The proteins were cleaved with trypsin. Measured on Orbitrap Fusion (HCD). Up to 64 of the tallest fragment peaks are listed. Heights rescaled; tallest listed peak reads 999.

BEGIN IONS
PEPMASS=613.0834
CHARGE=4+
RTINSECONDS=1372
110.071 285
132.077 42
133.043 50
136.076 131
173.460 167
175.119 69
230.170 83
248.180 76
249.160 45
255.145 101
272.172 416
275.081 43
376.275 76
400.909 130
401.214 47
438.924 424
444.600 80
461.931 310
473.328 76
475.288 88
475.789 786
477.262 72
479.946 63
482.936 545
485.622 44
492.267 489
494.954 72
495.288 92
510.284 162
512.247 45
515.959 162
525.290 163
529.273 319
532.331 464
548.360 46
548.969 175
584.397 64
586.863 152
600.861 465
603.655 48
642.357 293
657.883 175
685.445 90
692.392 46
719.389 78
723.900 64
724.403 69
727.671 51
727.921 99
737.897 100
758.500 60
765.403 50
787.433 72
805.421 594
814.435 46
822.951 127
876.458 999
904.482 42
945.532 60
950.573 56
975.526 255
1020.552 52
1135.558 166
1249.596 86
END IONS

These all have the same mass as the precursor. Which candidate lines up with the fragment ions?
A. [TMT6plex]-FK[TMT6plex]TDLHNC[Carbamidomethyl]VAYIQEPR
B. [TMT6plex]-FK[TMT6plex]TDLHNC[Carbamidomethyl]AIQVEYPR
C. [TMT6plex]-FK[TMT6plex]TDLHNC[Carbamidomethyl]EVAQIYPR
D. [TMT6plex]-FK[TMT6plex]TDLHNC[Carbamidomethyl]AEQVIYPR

A ([TMT6plex]-FK[TMT6plex]TDLHNC[Carbamidomethyl]VAYIQEPR). Matched b and y ion counts: 24 for A, 15 for B, 14 for C and 15 for D.

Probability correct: 0.99
Assigned peaks:
- y7, 876.458
- b4++, 475.789
- y6, 805.421
- b8+++, 492.267
- b6++, 600.861
- b5++, 532.331
- b7+++, 438.924
- y2, 272.172
- y4, 529.273
- y5, 642.357
- immonium H, 110.071
- y8, 975.526
- b10+++, 548.969
- b7++, 657.883
- y9, 1135.558
- b9+++, 525.290
- immonium Y, 136.076
- b6+++, 400.909
- b10++, 822.951
- y2-NH3, 255.145
- b8++, 737.897
- y10, 1249.596
- tag ion, 230.170
- b9++, 787.433
- y1, 175.119
- b4, 950.573
- immonium C(cam), 133.043
- y3, 401.214
- b10-NH3++, 814.435
- y4-NH3, 512.247
- internal-NC[Carbamidomethyl], 275.081
- b11++, 904.482